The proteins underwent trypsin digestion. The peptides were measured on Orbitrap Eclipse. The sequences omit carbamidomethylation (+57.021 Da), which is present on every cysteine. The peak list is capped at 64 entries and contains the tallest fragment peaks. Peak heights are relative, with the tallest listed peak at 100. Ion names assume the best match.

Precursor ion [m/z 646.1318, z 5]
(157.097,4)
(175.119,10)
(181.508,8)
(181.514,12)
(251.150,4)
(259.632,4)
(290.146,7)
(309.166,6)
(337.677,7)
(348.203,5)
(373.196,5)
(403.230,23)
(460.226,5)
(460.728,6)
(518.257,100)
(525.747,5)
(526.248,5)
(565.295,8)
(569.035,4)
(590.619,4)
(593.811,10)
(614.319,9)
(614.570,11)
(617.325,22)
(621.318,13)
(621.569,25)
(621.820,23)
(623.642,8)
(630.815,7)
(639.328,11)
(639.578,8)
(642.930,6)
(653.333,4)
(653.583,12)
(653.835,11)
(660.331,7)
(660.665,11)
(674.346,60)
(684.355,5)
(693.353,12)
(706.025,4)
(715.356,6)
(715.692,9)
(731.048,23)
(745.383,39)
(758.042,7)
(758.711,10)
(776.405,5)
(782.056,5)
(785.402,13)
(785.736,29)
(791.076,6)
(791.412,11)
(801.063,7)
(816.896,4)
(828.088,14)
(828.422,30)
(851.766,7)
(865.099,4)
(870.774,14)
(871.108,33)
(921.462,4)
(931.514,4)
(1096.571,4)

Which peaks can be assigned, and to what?
175.119 y1 +R, 290.146 y2 +D, 403.230 y3 +L, 518.257 y4 +D, 259.632 y4++, 617.325 y5 +V, 309.166 y5++, 674.346 y6 +G, 337.677 y6++, 745.383 y7 +A, 373.196 y7++, 348.203 b3 +LPH, 565.295 b10++, 630.815 b11++ +M, 921.462 b16++, 660.331 b17+++ +H, 731.048 b19+++ +VL, 785.402 b20+++ +Y, 828.088 b21+++ +Q, 851.766 b22+++ +A, 870.774 b23+++ +G, 684.355 y12-H2O++, 157.097 internal GV, 251.150 internal HL, 660.665 b17+++ isotope, 785.736 b20+++ isotope, 828.422 b21+++ isotope, 871.108 b23+++ isotope

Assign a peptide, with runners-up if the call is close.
{"LPHLAMVTEHMPFSLHHVLYQAGVDLDR": 0.99}

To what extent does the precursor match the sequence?
The calculated value is m/z 646.1316, and the resulting error is +0.3 ppm.

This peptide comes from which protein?
Protein kinase domain-containing protein (CHLRE_08g384900v5, A0A2K3DIA9), residues 115 to 142.